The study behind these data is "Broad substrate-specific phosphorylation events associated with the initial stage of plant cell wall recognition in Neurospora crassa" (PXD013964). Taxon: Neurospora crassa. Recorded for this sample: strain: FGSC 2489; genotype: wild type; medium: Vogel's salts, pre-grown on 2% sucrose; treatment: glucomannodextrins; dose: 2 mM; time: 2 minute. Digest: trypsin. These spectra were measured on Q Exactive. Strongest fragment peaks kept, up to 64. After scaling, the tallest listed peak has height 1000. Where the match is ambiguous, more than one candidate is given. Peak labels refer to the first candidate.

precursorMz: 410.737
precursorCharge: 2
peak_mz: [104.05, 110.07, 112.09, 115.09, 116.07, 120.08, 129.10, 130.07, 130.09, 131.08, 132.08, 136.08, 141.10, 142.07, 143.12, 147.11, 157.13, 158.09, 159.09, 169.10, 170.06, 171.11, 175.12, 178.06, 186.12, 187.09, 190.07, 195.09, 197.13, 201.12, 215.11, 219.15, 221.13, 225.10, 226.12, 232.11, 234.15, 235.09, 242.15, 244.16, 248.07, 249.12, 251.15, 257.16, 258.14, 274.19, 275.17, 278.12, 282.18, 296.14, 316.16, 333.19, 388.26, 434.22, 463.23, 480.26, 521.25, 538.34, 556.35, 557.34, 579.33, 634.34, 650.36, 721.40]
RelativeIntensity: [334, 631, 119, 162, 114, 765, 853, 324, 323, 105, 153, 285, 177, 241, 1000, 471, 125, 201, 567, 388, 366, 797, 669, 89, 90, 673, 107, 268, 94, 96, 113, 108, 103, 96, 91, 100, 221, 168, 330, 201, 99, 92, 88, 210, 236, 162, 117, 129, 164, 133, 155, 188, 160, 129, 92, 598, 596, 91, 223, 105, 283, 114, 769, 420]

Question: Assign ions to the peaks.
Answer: 175.12 -> y1 | 333.19 -> y3 | 480.26 -> y4 | 579.33 -> y5 | 650.36 -> y6 | 721.40 -> y7 | 171.11 -> b2 | 242.15 -> b3 | 158.09 -> y1-NH3 | 215.11 -> y2-NH3 | 316.16 -> y3-NH3 | 463.23 -> y4-NH3 | 143.12 -> a2 | 112.09 -> Imm-R-NH3 | 120.08 -> Imm-F

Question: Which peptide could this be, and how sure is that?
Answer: VAAVFTGR 99%

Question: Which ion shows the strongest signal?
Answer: m/z 143.12 is identified as a2, representing the first 2 residues (VA), charge 1+, minus CO.